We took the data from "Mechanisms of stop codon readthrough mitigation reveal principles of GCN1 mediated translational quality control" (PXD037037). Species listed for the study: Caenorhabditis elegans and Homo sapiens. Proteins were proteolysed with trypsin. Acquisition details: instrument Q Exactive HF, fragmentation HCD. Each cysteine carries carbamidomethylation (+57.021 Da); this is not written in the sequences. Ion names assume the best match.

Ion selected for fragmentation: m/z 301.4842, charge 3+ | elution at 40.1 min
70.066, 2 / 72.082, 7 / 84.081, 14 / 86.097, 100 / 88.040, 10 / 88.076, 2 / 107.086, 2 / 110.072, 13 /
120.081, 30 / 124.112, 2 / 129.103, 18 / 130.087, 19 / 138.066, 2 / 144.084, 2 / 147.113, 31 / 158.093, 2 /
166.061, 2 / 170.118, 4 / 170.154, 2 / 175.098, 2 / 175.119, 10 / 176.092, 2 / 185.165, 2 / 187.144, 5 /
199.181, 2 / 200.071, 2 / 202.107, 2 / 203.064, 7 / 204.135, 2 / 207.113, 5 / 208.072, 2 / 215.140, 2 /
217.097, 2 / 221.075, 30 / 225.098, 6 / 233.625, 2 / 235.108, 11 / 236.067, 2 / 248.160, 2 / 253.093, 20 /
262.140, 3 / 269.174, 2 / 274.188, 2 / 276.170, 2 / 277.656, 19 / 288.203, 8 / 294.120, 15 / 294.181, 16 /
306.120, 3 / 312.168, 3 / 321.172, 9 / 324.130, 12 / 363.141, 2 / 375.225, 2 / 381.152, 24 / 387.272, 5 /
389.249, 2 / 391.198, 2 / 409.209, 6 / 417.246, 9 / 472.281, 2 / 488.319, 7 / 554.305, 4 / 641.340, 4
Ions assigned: 86.10 -> immonium L/I | 147.11 -> y1+ | 120.08 -> immonium F | 381.15 -> b4+ | 253.09 -> b2+ | 130.09 -> y1-NH3+ | 129.10 -> y1-H2O+ | 294.18 -> y2+ | 84.08 -> immonium K-NH3 | 110.07 -> immonium H | 324.13 -> b3+ | 88.04 -> a1+ | 409.21 -> y3+ | 225.10 -> a2+ | 306.12 -> b3-H2O+ | 391.20 -> y3-H2O+ | 363.14 -> b4-H2O+ | 276.17 -> y2-H2O+
Top candidate: DHAGLDFK
Probability correct: 0.99
Modified residues: none
Monoisotopic mass: 901.4294 Da
Explained intensity: 60%
Backbone bonds with an ion: 6 of 7
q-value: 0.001
From protein: Putative phospholipase B-like 3 (Y54F10AM.8, Q9BL07)
Observed mass: 901.431 Da
Stretches of unproven order: D1-H2